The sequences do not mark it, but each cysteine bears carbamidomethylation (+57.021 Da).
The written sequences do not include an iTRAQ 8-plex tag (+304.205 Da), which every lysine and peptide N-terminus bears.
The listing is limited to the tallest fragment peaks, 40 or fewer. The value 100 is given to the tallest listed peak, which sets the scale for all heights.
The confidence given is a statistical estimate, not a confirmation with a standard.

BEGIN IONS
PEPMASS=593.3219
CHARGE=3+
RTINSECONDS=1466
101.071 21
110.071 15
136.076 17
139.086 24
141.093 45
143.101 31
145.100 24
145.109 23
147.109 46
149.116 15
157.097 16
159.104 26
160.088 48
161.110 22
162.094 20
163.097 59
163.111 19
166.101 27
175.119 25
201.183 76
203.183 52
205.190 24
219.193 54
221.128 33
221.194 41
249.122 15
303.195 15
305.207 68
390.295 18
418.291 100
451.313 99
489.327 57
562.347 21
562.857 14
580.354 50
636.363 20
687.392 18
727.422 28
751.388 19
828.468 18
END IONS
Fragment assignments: 451.31 = y1 +K; 580.35 = y2 +E; 727.42 = y3 +F; 828.47 = y4 +T; 418.29 = b1 +I; 489.33 = b2 +A; 636.36 = b3 +M[Oxidation]; 751.39 = b4 +D; 562.35 = y2-H2O; 687.39 = b4-CH4SO; 390.30 = a1; 101.07 = imm Q; 305.21 = intact tag
Best candidate: IAM[Oxidation]DQATFEK
Assignment confidence: 99%
PTMs: oxidation on M3; Calculated monoisotopic mass: 1776.9541 Da; Bond coverage: 8 of 9; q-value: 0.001; Neutral mass: 1776.944 Da; Order taken from the database: Q5-A6

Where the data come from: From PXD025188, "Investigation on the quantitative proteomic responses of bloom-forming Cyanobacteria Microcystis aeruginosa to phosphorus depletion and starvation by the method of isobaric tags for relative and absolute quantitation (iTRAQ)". Origin (species): Microcystis aeruginosa. Recorded for this sample: strain: FACHB-905; material: cells; medium: BG-11 with varied phosphorus; time: 7 days; mixed conditions: phosphorus 5.4 mg/L (2 replicates), 0.054 mg/L (3 replicates), 0 mg/L (3 replicates); fraction: SCX fraction 10. The protein sample was treated with trypsin for digestion. The instrument was Q Exactive HF, and the fragmentation method was HCD.